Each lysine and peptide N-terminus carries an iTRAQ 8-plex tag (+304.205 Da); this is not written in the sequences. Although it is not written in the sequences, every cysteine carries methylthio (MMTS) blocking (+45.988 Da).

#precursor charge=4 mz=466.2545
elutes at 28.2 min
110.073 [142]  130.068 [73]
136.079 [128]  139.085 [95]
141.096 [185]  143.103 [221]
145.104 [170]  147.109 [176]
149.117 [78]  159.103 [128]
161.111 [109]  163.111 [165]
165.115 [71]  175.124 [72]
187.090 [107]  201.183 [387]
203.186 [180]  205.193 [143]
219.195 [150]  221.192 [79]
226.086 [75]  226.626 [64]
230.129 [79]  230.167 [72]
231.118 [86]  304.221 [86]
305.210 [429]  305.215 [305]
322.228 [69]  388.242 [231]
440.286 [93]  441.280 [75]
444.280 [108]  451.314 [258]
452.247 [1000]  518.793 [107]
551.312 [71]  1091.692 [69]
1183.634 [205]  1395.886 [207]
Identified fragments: {"451.314": "y1", "518.793": "y6 2+", "1183.634": "y7", "452.247": "b1", "551.312": "b2", "305.210": "whole tag"}
ID: M[+15.9949]VQFEENGRK
Reliability: 99%
Also possible: none
Modified residues: oxidation on M1; Molecular formula: C66[13C]14H132N22[15N]2O24S; Calculated monoisotopic mass: 1860.9977 Da; Cleavages seen: 5 of 9; Taxon: Homo sapiens; Measured neutral mass: 1860.989 Da; Order not shown by the fragments: E5-R9

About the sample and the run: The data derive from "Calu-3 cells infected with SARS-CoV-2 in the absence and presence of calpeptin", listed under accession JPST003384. Taxon: Homo sapiens. Recorded for this sample: strain: Calu-3; material: cells. Cleaved with trypsin. Which instrument? TripleTOF 5600.